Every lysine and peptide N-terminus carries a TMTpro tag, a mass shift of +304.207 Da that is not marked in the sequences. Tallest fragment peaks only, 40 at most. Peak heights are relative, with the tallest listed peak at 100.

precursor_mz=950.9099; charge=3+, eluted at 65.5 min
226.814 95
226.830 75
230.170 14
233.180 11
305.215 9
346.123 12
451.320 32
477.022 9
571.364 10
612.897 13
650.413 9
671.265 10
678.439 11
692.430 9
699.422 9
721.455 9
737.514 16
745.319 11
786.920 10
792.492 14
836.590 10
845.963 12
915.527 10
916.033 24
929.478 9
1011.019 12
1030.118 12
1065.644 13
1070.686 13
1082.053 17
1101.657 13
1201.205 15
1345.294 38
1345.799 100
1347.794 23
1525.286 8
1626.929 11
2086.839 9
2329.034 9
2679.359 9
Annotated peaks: 451.320 = y1+; 737.514 = b1+; 792.492 = y5+; 612.897 = y6++; 1065.644 = b12++; 1070.686 = b4+; 1030.118 = b11++; 1626.929 = b10+; 571.364 = b5++; 836.590 = b2+; 721.455 = y4+; 305.215 = whole tag; 692.430 = b7++; 650.413 = y3+
ID: KVYAAIEAGDKAAAQK
Confidence in the match: secure
Chemical formula: C104[13C]28H220N24[15N]8O35 | Theoretical neutral mass: 2849.7121 Da | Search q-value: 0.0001 | Neutral mass: 2849.708 Da | Order taken from the database: Y3-A4, I6-E7, A8-D10, A14-Q15

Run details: Peptides were produced with trypsin as the protease. Mass spectrometer used: Orbitrap Fusion Lumos.